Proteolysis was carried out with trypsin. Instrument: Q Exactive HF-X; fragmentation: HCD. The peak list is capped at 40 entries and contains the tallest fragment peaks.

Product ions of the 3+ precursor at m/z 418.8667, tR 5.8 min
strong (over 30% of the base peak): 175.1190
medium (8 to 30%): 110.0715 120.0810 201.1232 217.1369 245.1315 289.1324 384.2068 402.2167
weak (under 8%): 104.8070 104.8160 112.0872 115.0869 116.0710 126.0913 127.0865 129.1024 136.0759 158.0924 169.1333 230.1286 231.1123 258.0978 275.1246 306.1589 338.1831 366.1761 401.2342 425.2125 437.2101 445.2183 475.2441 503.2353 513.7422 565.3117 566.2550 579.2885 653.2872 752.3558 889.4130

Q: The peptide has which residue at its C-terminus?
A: Arginine [R].

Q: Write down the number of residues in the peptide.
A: 10 residues.

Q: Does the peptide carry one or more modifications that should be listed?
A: Modifications to report: none.

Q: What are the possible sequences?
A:
#1 DIHHVSEFDR (99%)

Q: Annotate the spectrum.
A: H immonium 110.0715, R-NH3 immonium 112.0872, F immonium 120.0810, y1-NH3 158.0924, y1 175.1190, a2 201.1232, int(HH) 275.1246, a3 338.1831, b3 366.1761, y3 437.2101, b4 503.2353, y8^2 513.7422, y4 566.2550, y5 653.2872, y6 752.3558, y7 889.4130

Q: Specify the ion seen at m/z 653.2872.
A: At m/z 653.2872 the ion is y5, which denotes the last 5 residues (SEFDR), charge 1+.

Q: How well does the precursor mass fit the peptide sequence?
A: Error in ppm: -0.5 (calculated m/z 418.8669).

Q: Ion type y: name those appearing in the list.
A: y1, y3, y4, y5, y6, y7 and y8.